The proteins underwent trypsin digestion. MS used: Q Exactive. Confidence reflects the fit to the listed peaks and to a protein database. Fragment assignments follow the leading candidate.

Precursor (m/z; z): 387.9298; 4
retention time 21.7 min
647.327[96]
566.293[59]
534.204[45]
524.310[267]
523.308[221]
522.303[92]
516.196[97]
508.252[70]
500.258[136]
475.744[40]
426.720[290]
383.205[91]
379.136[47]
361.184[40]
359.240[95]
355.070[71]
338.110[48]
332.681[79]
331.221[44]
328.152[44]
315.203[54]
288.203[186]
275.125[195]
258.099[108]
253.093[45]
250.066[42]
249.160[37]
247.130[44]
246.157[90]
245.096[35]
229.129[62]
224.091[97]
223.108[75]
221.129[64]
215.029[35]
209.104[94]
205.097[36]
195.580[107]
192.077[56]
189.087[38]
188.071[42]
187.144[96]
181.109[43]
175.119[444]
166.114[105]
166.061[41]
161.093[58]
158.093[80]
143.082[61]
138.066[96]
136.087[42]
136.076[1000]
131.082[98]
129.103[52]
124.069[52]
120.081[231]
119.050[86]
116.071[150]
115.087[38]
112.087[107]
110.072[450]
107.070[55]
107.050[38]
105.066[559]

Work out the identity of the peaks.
{"175.12": "y1+ +R", "331.22": "y2+ +R", "166.11": "y2++", "332.68": "y5++ +FGE", "383.21": "y6++ +T", "426.72": "y7++ +S", "508.25": "y8++ +Y", "275.13": "b2+ +HH", "138.07": "b2++", "195.58": "b3++ +D", "224.09": "b4++ +G", "534.20": "b5+ +S", "158.09": "y1-NH3+", "500.26": "y4-NH3+", "647.33": "y5-NH3+", "516.20": "b5-H2O+", "247.13": "a2+", "161.09": "internal ST-CO", "189.09": "internal ST", "205.10": "internal FG", "253.09": "internal HD", "110.07": "H immonium", "112.09": "R-NH3 immonium", "120.08": "F immonium", "136.08": "Y immonium"}

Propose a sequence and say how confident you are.
HHDGSYSTFGERR (0.99)

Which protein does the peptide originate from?
Alpha-2-macroglobulin (A2M, F6RI47), residues 1023 to 1035.

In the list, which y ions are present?
y1, y2, y5, y6, y7 and y8.

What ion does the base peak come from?
The peak at m/z 136.076 is assigned to Y immonium, which represents the immonium ion of tyrosine.

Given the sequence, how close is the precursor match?
Calculated m/z: 387.9289; error: +2.3 ppm.